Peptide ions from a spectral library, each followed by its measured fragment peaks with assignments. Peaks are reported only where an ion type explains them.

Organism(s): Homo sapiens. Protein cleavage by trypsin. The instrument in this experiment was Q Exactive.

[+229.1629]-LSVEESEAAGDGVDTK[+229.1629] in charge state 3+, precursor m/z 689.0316
173.055 120 int(GD)
199.071 403 int(ES-18)
217.081 249 int(ES)
230.076 120 int(GDG)
230.170 976 intact tag
315.258 138 a1
343.253 279 b1
376.275 713 y1
430.285 425 b2
477.322 999 y2
501.358 172 a3
511.342 99 b3-18
529.353 559 b3
574.336 141 y3-18
592.349 945 y3
630.400 98 a4
658.395 947 b4
691.416 117 y4
748.438 306 y5
759.444 143 a5
787.438 828 b5
856.458 580 b6-18
874.469 423 b6
920.486 211 y7
975.516 95 a7
985.500 98 b7-18
1003.512 437 b7
1074.551 136 b8
Estimated confidence: 0.99